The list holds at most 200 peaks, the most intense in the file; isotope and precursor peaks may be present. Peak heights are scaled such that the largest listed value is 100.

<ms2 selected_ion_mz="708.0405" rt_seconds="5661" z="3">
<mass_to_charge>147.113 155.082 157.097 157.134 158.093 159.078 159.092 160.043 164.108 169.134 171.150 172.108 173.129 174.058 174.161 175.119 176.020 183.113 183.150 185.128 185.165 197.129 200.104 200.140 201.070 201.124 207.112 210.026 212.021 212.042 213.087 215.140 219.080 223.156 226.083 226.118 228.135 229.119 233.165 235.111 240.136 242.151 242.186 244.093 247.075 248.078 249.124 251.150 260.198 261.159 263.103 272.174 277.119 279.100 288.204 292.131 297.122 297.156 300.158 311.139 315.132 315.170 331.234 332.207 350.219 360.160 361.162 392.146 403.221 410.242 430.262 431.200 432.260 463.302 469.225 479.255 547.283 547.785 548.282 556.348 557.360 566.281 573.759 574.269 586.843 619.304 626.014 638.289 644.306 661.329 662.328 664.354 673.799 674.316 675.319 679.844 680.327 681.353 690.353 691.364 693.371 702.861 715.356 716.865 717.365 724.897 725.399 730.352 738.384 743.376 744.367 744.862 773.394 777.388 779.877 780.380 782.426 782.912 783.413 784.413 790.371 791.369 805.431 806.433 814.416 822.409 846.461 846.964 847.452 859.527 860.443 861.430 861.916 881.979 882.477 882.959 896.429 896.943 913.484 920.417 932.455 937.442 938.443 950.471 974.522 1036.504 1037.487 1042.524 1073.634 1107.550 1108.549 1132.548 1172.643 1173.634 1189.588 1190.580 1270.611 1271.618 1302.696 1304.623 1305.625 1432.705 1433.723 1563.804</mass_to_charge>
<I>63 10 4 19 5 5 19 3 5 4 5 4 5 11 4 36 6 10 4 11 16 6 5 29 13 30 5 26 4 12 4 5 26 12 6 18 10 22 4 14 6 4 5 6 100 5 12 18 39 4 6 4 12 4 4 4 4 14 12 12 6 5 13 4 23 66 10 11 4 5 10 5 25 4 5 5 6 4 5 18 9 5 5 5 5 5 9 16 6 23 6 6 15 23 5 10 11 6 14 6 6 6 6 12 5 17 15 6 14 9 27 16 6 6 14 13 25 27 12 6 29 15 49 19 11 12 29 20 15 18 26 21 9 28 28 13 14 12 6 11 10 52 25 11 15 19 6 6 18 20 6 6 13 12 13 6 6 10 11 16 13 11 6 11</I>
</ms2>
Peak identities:
147.113	y1 +K
260.198	y2 +L
331.234	y3 +A
556.348	y6 +PGA
859.527	y8 +RF
430.262	y8(2+)
586.843	y11(2+) +VVD
724.897	y13(2+) +FE
1563.804	y14 +D
846.461	y15(2+) +K
881.979	y16(2+) +A
626.014	y17(3+) +L
247.075	b2 +MD
360.160	b3 +L
431.200	b4 +A
674.316	b6 +KD
242.186	y2-H2O
566.281	b10-NH3(2+)
219.080	a2
200.104	int. GAA
226.118	int. PGA
297.156	int. PGAA
300.158	int. DLA
315.170	int. AKD
392.146	int. DFE
410.242	int. PGAAL
248.078	b2 13C
361.162	b3 13C
675.319	b6 13C
725.399	y13(2+) 13C
846.964	y15(2+) 13C
882.477	y16(2+) 13C
ID: MDLAKDFEVVDRFPGAALK [0.99]
Chemical formula: C96H152N24O28S
Mass error: +3.2 ppm
Matched intensity: 30%
Backbone bonds with an ion: 11 of 18
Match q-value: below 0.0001
Neutral mass: 2121.100 Da
Residues the ladder does not order: M1-D2, F7-E8, V9-D11, R12-F13, P14-A16

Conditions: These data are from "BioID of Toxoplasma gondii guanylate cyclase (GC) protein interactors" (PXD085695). Taxonomy: Toxoplasma gondii RH. Sample details: strain: RH; material: tachyzoites (purified from human foreskin fibroblasts); treatment: biotin 160 µM; time: 18 h; medium: D10 medium on human foreskin fibroblasts; extract: streptavidin pull-down of biotinylated proteins, on-bead trypsin digest. The proteins were cleaved with trypsin. Mass spectrometer used: Q Exactive.